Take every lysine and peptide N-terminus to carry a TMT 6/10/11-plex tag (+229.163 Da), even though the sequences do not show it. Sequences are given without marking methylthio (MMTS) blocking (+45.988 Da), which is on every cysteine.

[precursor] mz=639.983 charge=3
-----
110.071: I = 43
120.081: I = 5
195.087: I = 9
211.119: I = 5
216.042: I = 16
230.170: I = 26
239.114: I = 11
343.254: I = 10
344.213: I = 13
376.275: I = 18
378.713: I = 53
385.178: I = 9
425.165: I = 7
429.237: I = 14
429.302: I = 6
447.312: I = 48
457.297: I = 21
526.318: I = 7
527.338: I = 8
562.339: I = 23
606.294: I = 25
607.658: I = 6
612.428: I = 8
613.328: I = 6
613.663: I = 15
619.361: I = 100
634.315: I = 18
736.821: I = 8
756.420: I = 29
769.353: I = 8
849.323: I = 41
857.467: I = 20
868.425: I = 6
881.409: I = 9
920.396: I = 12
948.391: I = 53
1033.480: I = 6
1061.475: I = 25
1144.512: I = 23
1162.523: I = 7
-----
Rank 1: NICY(ph)VITHGDAK
Reliability: confident, 99%
Other possibilities: -
Formula: C75[13C]8H135N18[15N]2O25PS2
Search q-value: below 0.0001
Measured neutral mass: 1916.927 Da
Stretches of unproven order: none
Fragment assignments: 110.071 (imm H), 195.087 (internal HG), 211.119 (internal TH-CO), 216.042 (imm Y(ph)), 230.170 (tag ion), 239.114 (internal TH), 344.213 (b1), 376.275 (y1), 378.713 (y5²⁺), 429.237 (y6²⁺), 429.302 (a2), 447.312 (y2), 457.297 (b2), 562.339 (y3), 606.294 (b3), 619.361 (y4), 756.420 (y5), 849.323 (b4), 857.467 (y6), 920.396 (a5), 948.391 (b5), 1033.480 (a6), 1061.475 (b6), 1144.512 (b7-H2O), 1162.523 (b7)

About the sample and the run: The sample comes from Mus musculus. Digestion enzyme: trypsin. Analysis was carried out on Orbitrap Fusion Lumos.